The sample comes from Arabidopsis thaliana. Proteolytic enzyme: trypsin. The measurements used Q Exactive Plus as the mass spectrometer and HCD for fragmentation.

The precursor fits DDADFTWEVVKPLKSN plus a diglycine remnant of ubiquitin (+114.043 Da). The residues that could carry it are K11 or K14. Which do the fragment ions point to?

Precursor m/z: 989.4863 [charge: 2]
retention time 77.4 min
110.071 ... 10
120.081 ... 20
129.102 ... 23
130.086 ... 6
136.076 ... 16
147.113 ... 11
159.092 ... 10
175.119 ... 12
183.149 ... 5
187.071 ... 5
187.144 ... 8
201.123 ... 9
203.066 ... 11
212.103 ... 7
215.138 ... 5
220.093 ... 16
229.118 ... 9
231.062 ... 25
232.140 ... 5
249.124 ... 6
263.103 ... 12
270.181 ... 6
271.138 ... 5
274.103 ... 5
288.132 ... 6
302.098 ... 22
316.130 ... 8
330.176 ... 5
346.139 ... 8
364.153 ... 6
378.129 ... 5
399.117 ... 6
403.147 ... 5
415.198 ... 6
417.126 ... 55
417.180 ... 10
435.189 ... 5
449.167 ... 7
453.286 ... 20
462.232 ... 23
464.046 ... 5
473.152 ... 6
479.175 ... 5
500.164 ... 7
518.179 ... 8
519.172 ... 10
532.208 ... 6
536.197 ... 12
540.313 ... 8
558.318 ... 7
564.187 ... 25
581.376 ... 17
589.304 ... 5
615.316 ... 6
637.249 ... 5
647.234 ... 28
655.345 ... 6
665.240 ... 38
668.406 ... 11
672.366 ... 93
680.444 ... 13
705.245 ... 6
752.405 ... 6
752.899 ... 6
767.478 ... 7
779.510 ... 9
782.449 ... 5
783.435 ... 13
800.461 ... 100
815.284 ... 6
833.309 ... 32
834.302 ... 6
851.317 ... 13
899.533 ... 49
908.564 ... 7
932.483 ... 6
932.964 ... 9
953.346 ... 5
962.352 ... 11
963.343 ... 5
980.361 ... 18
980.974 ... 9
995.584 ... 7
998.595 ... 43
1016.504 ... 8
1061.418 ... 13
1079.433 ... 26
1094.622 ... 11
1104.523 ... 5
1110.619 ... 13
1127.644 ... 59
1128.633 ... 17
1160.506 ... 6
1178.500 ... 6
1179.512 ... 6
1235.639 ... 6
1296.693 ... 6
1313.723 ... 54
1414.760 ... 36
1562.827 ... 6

The site is K14, and the peptide is written DDADFTWEVVKPLK(+114.04)SN. A fit to y3 at 462.232 and y5 at 672.366 is obtained with K14 and not with K11.

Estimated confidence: very strong
Peak assignments: 220.093 is y2 | 462.232 is y3 | 672.366 is y5 | 800.461 is y6 | 899.533 is y7 | 998.595 is y8 | 1127.644 is y9 | 1313.723 is y10 | 1414.760 is y11 | 231.062 is b2 | 302.098 is b3 | 417.126 is b4 | 564.187 is b5 | 665.240 is b6 | 851.317 is b7 | 980.361 is b8 | 1079.433 is b9 | 1178.500 is b10 | 655.345 is y5-NH3 | 782.449 is y6-H2O | 783.435 is y6-NH3 | 1110.619 is y9-NH3 | 1296.693 is y10-NH3 | 399.117 is b4-H2O | 647.234 is b6-H2O | 833.309 is b7-H2O | 962.352 is b8-H2O | 1061.418 is b9-H2O | 203.066 is a2 | 274.103 is a3 | 536.197 is a5 | 637.249 is a6 | 980.974 is precursor-NH3++ | 187.071 is int DA | 201.123 is int EV-CO | 229.118 is int EV | 249.124 is int FT | 263.103 is int DF | 288.132 is int TW | 316.130 is int WE | 330.176 is int K(+114.04)S | 346.139 is int DFT-H2O | 364.153 is int DFT | 415.198 is int WEV | 417.180 is int TWE | 435.189 is int ADFT | 449.167 is int DADF | 540.313 is int PLK(+114.04)S | 581.376 is int KPLK(+114.04) | 120.081 is F immonium | 159.092 is W immonium | 1179.512 is b10 iso1